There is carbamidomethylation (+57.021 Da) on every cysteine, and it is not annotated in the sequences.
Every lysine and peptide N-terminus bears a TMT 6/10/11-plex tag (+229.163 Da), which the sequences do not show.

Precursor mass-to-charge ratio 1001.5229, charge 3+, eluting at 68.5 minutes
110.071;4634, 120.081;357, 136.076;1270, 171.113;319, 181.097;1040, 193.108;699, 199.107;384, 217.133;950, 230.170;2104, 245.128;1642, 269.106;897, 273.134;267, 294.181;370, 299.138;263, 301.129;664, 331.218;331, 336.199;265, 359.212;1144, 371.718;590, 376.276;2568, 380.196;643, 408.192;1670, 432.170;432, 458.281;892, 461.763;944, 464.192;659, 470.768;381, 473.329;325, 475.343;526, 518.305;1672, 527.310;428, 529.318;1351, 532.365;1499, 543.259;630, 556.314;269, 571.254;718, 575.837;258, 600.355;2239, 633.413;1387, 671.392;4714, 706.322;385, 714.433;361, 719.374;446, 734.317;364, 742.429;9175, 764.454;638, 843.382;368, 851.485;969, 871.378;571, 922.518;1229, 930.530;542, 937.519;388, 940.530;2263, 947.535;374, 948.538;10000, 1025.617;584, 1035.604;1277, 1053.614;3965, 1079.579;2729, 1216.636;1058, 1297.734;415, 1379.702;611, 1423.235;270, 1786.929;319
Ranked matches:
1) EVAAAAPTLPFYYYHMPSMTGVK: 99%
Calculated monoisotopic mass: 3001.5488 Da
Precursor error: -0.6 ppm
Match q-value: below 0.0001
Taxon: Mus musculus
Precursor neutral mass: 3001.547 Da
Order not fixed by the main ion series: P7-T8, P10-F11
Ions assigned:
376.276,y1
475.343,y2
532.365,y3
633.413,y4
764.454,y5
851.485,y6
948.538,y7
1079.579,y8
1216.636,y9
1379.702,y10
359.212,b1
458.281,b2
529.318,b3
600.355,b4
671.392,b5
742.429,b6
940.530,b8
1053.614,b9
1297.734,b11
1786.929,b14
930.530,y7-H2O
922.518,b8-H2O
1035.604,b9-H2O
331.218,a1
714.433,a6
1025.617,a9
171.113,int. VA
181.097,int. PT-H2O
199.107,int. PT
217.133,int. PF-CO
245.128,int. PF
269.106,int. HM
273.134,int. YH-CO
301.129,int. YH
408.192,int. PFY
432.170,int. YHM
464.192,int. YYH
556.314,int. PTLPF
571.254,int. PFYY
719.374,int. PTLPFY
734.317,int. PFYYY
871.378,int. PFYYYH
110.071,H immonium
120.081,F immonium
136.076,Y immonium
230.170,intact tag

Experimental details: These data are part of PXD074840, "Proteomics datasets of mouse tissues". organism=Mus musculus. The sample: strain: C57BL/6N; sex: male and female mixed in TMT set. Digested with trypsin. These are HCD spectra acquired on Orbitrap Exploris 240.